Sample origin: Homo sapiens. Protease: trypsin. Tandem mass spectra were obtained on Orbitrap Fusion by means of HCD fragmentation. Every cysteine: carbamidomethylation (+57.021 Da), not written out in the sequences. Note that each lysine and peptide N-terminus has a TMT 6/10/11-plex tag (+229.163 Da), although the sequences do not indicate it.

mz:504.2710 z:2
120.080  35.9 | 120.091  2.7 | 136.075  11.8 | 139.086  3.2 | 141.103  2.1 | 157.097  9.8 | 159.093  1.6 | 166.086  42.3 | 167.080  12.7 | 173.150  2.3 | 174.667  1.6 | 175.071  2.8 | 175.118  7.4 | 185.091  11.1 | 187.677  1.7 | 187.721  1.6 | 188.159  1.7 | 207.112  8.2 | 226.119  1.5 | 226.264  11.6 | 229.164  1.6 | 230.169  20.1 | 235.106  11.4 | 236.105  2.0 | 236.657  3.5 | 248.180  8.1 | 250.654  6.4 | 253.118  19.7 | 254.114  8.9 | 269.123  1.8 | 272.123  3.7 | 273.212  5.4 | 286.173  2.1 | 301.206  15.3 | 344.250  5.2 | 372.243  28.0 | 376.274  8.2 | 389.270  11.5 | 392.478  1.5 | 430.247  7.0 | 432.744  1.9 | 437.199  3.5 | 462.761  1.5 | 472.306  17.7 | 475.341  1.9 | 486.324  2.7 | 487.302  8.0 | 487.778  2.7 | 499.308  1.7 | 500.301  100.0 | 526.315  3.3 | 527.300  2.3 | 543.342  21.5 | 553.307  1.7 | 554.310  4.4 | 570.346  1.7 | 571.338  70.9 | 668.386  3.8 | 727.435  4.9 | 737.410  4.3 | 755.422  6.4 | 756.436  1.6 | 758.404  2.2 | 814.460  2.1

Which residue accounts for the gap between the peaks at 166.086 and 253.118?
Gap: 87.032 | Match: serine (S) | Residue mass: 87.032

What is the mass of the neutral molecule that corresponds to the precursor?
With 1.00728 as the proton mass, (m/z − 1.00728) × 2 = 1006.527 Da.

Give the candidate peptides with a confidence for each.
AAQAPSSF [99%]

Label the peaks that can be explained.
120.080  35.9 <imm F> | 120.091  2.7 <?> | 136.075  11.8 <?> | 139.086  3.2 <?> | 141.103  2.1 <?> | 157.097  9.8 <int. PS-CO> | 159.093  1.6 <?> | 166.086  42.3 <y1> | 167.080  12.7 <int. PS-H2O> | 173.150  2.3 <?> | 174.667  1.6 <?> | 175.071  2.8 <int. SS> | 175.118  7.4 <?> | 185.091  11.1 <int. PS> | 187.677  1.7 <?> | 187.721  1.6 <?> | 188.159  1.7 <?> | 207.112  8.2 <?> | 226.119  1.5 <?> | 226.264  11.6 <?> | 229.164  1.6 <?> | 230.169  20.1 <cleaved tag> | 235.106  11.4 <y2-H2O> | 236.105  2.0 <?> | 236.657  3.5 <?> | 248.180  8.1 <?> | 250.654  6.4 <?> | 253.118  19.7 <y2> | 254.114  8.9 <int. PSS-H2O> | 269.123  1.8 <?> | 272.123  3.7 <int. PSS> | 273.212  5.4 <a1> | 286.173  2.1 <?> | 301.206  15.3 <b1> | 344.250  5.2 <a2> | 372.243  28.0 <b2> | 376.274  8.2 <?> | 389.270  11.5 <?> | 392.478  1.5 <?> | 430.247  7.0 <?> | 432.744  1.9 <?> | 437.199  3.5 <y4> | 462.761  1.5 <?> | 472.306  17.7 <a3> | 475.341  1.9 <?> | 486.324  2.7 <?> | 487.302  8.0 <?> | 487.778  2.7 <?> | 499.308  1.7 <?> | 500.301  100.0 <b3> | 526.315  3.3 <?> | 527.300  2.3 <?> | 543.342  21.5 <a4> | 553.307  1.7 <?> | 554.310  4.4 <b4-NH3> | 570.346  1.7 <?> | 571.338  70.9 <b4> | 668.386  3.8 <b5> | 727.435  4.9 <?> | 737.410  4.3 <b6-H2O> | 755.422  6.4 <b6> | 756.436  1.6 <?> | 758.404  2.2 <?> | 814.460  2.1 <?>